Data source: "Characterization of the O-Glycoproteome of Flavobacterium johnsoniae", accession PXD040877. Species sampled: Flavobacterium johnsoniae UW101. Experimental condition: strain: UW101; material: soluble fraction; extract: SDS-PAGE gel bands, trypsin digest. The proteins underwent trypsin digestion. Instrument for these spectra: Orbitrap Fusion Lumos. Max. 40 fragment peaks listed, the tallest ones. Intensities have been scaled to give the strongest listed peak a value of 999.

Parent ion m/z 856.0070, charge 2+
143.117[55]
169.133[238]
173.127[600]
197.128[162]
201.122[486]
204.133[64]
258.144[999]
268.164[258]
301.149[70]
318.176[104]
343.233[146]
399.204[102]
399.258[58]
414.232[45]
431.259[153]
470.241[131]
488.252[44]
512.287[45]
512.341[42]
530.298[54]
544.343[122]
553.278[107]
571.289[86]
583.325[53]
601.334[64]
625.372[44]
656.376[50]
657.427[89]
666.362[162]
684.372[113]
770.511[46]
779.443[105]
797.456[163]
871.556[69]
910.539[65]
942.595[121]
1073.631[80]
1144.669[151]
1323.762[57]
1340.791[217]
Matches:
1. TVGLPVAMATLLILNGK [very high, 99%]
Calculated monoisotopic mass: 1710.0114 Da | Share of listed intensity explained: 77% | Bond coverage: 13 of 16 | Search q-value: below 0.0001 | From protein: Saccharopine dehydrogenase (NADP(+), L-lysine-forming) (Fjoh_1364, A5FK66) | Protein positions: 394-410 | Taxon: Flavobacterium johnsoniae | Stretches of unproven order: T1-V2, P5-V6, G16-K17
Explained peaks:
y2	204.133
y3	318.176
y4	431.259
y5	544.343
y6	657.427
y7	770.511
y8	871.556
y9	942.595
y10	1073.631
y11	1144.669
y13	1340.791
b2	201.122
b3	258.144
y3-NH3	301.149
y4-NH3	414.232
y13-NH3	1323.762
a2	173.127
int PV-CO	169.133
int PV	197.128
int GLP	268.164
int PVAM	399.204
int ATLL	399.258
int PVAMA	470.241
int PVAMAT	571.289